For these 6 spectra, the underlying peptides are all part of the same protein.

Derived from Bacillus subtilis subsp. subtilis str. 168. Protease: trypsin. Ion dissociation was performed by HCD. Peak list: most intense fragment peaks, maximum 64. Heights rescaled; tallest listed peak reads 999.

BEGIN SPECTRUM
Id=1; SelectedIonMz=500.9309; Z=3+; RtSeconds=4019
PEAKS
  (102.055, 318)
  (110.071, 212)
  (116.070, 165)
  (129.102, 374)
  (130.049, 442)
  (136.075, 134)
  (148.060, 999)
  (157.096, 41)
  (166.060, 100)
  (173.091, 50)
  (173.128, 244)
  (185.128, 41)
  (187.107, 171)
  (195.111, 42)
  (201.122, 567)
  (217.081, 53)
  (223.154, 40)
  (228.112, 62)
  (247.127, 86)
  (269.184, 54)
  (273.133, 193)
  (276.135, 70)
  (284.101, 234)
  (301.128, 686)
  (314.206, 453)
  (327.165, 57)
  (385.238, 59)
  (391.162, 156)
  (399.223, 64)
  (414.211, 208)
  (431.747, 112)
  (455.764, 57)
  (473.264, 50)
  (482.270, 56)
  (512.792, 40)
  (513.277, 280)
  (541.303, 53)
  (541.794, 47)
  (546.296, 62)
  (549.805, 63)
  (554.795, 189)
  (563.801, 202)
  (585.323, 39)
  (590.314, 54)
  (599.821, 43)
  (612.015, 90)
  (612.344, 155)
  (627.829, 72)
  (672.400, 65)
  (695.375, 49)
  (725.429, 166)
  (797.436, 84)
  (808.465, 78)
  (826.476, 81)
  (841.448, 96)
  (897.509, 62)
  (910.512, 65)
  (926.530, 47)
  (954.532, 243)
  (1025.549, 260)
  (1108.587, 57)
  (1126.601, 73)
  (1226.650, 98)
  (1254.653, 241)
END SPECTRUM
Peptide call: YHIVRGALDTAGVE
Match confidence: near certain
Explained peaks: Imm-E 102.055 | Imm-H 110.071 | GV-CO internal 129.102 | y1-H2O 130.049 | Imm-Y 136.075 | y1 148.060 | GV internal 157.096 | TA internal 173.091 | AL internal 185.128 | DT internal 217.081 | y2 247.127 | a2 273.133 | b2 301.128 | b7^2 399.223 | b3 414.211 | b8^2 455.764 | b4 513.277 | b10-H2O^2 554.795 | b10^2 563.801 | b11-H2O^2 590.314 | b12^2 627.829 | b7 797.436 | b8 910.512 | b9 1025.549 | b10-H2O 1108.587 | b10 1126.601 | a12 1226.650 | b12 1254.653

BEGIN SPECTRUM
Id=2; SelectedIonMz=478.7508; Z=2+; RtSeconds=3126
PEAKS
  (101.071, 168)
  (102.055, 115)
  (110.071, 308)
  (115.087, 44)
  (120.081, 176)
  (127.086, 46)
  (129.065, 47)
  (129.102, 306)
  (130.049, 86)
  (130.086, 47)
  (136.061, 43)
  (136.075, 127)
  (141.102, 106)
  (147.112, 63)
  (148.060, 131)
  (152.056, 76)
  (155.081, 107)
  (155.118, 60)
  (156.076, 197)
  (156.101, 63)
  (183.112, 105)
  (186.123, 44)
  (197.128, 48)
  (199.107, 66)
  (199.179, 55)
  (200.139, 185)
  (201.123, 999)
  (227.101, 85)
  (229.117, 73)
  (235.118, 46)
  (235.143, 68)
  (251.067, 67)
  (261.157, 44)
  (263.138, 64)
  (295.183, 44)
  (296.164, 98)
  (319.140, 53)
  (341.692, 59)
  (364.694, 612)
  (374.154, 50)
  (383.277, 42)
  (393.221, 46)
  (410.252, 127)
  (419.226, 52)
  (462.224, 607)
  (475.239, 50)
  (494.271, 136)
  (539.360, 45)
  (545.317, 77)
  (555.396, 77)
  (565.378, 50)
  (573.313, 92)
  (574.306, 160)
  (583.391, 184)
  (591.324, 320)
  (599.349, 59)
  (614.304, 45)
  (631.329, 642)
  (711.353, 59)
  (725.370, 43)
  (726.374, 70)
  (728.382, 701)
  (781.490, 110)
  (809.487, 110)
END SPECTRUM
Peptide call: DLPGVRYH
Match confidence: near certain
Explained peaks: Imm-H 110.071 | PG-CO internal 127.086 | Imm-Y 136.075 | PG internal 155.081 | y1 156.076 | a2 201.123 | b2 229.117 | y2 319.140 | y6^2 364.694 | PGVR internal 410.252 | y3 475.239 | PGVRY internal 573.313 | y4 574.306 | y5-NH3 614.304 | y5 631.329 | y6-NH3 711.353 | y6 728.382

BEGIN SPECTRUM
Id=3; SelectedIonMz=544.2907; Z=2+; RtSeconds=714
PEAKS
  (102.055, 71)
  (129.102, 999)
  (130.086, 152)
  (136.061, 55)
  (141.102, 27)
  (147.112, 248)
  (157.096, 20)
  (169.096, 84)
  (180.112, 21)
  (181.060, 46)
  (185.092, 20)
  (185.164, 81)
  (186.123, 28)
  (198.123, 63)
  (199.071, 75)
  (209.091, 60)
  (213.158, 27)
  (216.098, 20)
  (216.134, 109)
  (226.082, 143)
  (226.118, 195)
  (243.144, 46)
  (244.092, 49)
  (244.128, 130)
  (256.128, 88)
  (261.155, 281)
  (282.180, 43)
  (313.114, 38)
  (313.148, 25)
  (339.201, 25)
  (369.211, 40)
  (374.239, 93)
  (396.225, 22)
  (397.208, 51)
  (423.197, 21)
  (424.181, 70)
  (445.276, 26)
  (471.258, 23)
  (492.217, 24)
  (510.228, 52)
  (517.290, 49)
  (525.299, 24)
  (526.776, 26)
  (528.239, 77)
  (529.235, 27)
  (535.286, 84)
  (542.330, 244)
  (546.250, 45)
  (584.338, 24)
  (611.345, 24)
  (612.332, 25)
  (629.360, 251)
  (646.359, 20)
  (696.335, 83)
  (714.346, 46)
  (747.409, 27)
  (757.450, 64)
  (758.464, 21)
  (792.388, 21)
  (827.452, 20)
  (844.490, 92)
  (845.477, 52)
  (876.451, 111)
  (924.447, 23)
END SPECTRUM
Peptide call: ENSKSPALNK
Match confidence: near certain
Explained peaks: a1 102.055 | y1-H2O 129.102 | y1-NH3 130.086 | PA-CO internal 141.102 | y1 147.112 | SP-CO internal 157.096 | PA internal 169.096 | SP internal 185.092 | SK-H2O internal 198.123 | a2 216.098 | SK internal 216.134 | b2-H2O 226.082 | y2-H2O 243.144 | b2 244.092 | y2-NH3 244.128 | SPA internal 256.128 | y2 261.155 | PAL internal 282.180 | b3-H2O 313.114 | b6-H2O^2 313.148 | SPAL internal 369.211 | y3 374.239 | PALN internal 396.225 | y4 445.276 | y9-NH3^2 471.258 | y5-NH3 525.299 | b5-H2O 528.239 | precursor-H2O^2 535.286 | y5 542.330 | b5 546.250 | y6-H2O 611.345 | y6-NH3 612.332 | y6 629.360 | b7-H2O 696.335 | b7 714.346 | y7 757.450 | y8-NH3 827.452 | y8 844.490 | b9-NH3 924.447

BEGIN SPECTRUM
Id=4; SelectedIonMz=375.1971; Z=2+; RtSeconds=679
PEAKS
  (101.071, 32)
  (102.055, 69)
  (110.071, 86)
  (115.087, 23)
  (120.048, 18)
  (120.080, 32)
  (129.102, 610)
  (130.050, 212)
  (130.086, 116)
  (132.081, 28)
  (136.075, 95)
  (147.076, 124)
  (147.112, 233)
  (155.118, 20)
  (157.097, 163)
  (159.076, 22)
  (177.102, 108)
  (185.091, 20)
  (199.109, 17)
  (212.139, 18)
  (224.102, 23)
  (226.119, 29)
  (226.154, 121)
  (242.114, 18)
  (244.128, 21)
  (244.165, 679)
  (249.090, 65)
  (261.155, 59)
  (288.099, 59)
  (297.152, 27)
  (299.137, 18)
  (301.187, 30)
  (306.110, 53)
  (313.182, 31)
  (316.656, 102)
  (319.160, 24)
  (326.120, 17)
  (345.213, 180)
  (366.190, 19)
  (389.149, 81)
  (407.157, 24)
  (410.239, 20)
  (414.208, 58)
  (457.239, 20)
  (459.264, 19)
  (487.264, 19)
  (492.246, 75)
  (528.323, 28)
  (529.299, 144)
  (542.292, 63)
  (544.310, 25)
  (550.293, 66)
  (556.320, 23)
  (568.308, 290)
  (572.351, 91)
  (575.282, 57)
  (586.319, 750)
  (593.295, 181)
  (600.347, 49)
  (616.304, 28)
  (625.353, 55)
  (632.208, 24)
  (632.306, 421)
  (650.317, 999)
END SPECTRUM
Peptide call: VGTM[Oxidation]TPK
Match confidence: near certain
Explained peaks: a2 129.102 | y1-NH3 130.086 | y1 147.112 | b2 157.097 | GT internal 159.076 | TP internal 199.109 | y2-H2O 226.154 | y2 244.165 | TM[Oxidation] internal 249.090 | GTM[Oxidation]-H2O internal 288.099 | y5^2 297.152 | GTM[Oxidation] internal 306.110 | y6-H2O^2 316.656 | y3 345.213 | precursor-H2O^2 366.190 | GTM[Oxidation]T internal 407.157 | y4 492.246 | y5-CH4SO 529.299 | y5-H2O 575.282 | y6-CH4SO 586.319 | y5 593.295 | y6-H2O 632.306 | y6 650.317

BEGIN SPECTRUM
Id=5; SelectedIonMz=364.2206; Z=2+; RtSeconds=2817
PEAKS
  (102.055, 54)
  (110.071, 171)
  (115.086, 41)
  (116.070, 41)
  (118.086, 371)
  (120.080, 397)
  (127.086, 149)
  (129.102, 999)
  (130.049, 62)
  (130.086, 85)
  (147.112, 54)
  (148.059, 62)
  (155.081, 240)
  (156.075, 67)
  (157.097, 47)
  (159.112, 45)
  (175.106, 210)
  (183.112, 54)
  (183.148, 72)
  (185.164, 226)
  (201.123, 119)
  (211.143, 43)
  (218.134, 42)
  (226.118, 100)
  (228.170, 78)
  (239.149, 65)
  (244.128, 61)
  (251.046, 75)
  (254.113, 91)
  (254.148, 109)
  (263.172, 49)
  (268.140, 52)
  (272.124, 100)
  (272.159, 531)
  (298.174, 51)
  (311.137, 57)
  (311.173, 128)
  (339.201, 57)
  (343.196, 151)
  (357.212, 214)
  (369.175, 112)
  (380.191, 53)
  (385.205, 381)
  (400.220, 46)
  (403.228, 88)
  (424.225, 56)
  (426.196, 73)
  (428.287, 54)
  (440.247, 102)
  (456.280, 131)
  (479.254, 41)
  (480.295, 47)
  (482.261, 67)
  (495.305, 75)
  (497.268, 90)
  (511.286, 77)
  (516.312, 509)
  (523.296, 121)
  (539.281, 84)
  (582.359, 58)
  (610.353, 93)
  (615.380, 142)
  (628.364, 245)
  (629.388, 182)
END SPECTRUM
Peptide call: VKDLPGV
Match confidence: near certain
Explained peaks: y1 118.086 | y2-H2O 157.097 | y2 175.106 | b2-NH3 211.143 | b2 228.170 | y3-H2O 254.148 | y3 272.159 | b3 343.196 | KDL internal 357.212 | a4 428.287 | b4 456.280 | y5-H2O 482.261 | a6 582.359 | b6 610.353 | y6 628.364

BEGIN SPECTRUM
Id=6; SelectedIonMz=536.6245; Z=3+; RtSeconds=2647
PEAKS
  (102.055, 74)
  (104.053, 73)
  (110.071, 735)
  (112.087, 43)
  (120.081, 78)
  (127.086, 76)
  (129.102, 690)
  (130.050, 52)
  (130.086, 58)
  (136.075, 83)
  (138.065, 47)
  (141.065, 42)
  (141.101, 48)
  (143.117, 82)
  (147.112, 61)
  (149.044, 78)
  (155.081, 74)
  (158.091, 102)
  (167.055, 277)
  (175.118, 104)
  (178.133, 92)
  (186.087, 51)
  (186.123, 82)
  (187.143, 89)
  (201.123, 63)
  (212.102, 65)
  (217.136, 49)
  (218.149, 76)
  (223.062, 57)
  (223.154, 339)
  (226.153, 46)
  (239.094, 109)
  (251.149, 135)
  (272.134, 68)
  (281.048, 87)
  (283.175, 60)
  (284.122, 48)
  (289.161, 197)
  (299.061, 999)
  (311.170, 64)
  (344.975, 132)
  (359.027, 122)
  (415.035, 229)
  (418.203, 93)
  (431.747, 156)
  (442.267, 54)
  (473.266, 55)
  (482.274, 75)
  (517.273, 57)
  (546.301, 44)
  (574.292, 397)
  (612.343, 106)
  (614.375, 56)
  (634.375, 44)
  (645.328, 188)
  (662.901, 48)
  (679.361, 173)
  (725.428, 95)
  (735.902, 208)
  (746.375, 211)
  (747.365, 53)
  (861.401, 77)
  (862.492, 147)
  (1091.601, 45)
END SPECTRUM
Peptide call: HIVRGALDTAGVENR
Match confidence: near certain
Explained peaks: Imm-E 102.055 | Imm-H 110.071 | Imm-R-NH3 112.087 | y1-NH3 158.091 | y1 175.118 | a2 223.154 | b2 251.149 | y2-NH3 272.134 | y2 289.161 | y3 418.203 | b8^2 431.747 | b9-H2O^2 473.266 | b9^2 482.274 | y4 517.273 | b11^2 546.301 | y5 574.292 | b6 634.375 | y6 645.328 | y13^2 679.361 | y14^2 735.902 | y7 746.375 | y8 861.401 | b8 862.492 | b11 1091.601

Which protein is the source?
Small ribosomal subunit protein uS12 (rpsL, P21472).

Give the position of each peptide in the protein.
ENSKSPALNK (17-26), VGTMTPK (50-56), VKDLPGV (100-106), DLPGVRYH (102-109), YHIVRGALDTAGVE (108-121), HIVRGALDTAGVENR (109-123).

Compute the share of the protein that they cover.
Of 138 residues, they cover 41 (30%).